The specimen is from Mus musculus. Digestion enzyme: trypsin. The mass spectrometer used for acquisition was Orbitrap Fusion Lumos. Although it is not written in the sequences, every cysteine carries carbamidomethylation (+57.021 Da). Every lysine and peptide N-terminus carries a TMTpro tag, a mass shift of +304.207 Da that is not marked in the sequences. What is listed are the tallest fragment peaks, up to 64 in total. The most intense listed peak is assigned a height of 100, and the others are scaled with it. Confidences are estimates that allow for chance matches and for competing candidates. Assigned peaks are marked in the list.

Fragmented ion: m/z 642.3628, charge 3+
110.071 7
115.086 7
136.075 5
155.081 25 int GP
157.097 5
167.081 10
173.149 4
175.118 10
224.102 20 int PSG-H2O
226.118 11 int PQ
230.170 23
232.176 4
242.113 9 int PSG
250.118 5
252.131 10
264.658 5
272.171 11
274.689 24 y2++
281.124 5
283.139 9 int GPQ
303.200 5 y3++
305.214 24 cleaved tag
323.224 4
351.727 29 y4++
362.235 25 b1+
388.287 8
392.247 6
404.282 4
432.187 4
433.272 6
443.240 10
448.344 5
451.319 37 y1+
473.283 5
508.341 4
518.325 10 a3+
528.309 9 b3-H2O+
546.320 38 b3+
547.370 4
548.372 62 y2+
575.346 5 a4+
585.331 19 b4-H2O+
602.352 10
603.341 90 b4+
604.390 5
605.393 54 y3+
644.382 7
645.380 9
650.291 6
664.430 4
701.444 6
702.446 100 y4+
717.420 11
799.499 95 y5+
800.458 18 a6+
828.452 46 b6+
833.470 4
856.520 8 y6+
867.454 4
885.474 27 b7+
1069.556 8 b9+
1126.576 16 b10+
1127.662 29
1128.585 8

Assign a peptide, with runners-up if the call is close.
GPSGPQGPSGPPGPK (99%)

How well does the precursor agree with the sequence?
Against the calculated m/z of 642.3627, the error is +0.1 ppm.